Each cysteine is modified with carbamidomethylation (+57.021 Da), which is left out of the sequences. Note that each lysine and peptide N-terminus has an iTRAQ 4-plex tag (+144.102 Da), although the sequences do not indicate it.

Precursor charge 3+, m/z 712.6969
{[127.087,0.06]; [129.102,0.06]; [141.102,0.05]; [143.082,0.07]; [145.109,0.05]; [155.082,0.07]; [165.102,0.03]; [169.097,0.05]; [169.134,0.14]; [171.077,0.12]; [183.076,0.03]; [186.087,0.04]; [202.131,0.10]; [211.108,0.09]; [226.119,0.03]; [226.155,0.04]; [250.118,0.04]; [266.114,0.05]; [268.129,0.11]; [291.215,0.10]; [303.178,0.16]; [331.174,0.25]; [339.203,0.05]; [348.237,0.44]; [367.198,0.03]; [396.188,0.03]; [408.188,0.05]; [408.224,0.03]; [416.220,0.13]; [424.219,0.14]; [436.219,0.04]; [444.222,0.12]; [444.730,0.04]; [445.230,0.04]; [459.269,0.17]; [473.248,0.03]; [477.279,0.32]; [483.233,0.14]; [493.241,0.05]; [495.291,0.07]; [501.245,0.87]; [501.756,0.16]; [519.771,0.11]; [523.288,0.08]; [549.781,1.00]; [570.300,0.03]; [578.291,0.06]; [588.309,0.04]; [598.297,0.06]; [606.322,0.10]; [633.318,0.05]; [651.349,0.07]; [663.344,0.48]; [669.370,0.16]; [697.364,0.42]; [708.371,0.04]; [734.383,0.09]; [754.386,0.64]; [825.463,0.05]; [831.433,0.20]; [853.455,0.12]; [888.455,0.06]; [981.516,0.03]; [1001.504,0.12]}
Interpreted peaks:
* 291.215 = y1
* 348.237 = y2
* 477.279 = y3
* 606.322 = y4
* 663.344 = y5
* 734.383 = y6
* 831.433 = y7
* 416.220 = y7^2+
* 888.455 = y8
* 444.730 = y8^2+
* 1001.504 = y9
* 549.781 = y10^2+
* 578.291 = y11^2+
* 202.131 = b1
* 331.174 = b2
* 444.222 = b3
* 501.245 = b4
* 598.297 = b5
* 697.364 = b6
* 754.386 = b7
* 853.455 = b8
* 981.516 = b9
* 459.269 = y3-H2O
* 588.309 = y4-H2O
* 436.219 = y8-NH3^2+
* 633.318 = y12-H2O^2+
* 483.233 = b4-H2O
* 303.178 = a2
* 473.248 = a4
* 570.300 = a5
* 669.370 = a6
* 825.463 = a8
* 127.087 = int. GP-CO
* 141.102 = int. PA-CO
* 143.082 = int. P[Oxidation]G-CO
* 155.082 = int. GP
* 169.097 = int. PA
* 171.077 = int. P[Oxidation]G
* 186.087 = int. QG
* 211.108 = int. PP[Oxidation]
* 226.119 = int. GPA
* 268.129 = int. P[Oxidation]GP
* 367.198 = int. P[Oxidation]GPV
* 396.188 = int. QGPP[Oxidation]
* 424.219 = int. P[Oxidation]GPVG
* 493.241 = int. PP[Oxidation]GPAG
* 523.288 = int. P[Oxidation]GPVGV
* 145.109 = whole tag
Call: GEP[Oxidation]GPVGVQGPP[Oxidation]GPAGEEGK
Confidence in the match: high
Formula: C86[13C]6H146N24[15N]2O32
Calculated monoisotopic mass: 2135.0738 Da
Mass error: -2.3 ppm
Backbone bonds with an ion: 19 of 19
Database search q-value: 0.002
Order not fixed by the main ion series: none

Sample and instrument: The sample was taken from Homo sapiens. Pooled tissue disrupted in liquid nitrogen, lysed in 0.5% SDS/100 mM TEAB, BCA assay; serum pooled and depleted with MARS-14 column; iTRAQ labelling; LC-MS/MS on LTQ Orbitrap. Conditions of this sample: material: brain vessel tissue; groups in itraq mix: control and three intracranial aneurysm subgroups (pooled). Digestion enzyme: trypsin. Spectra from LTQ Orbitrap, fragmentation method HCD.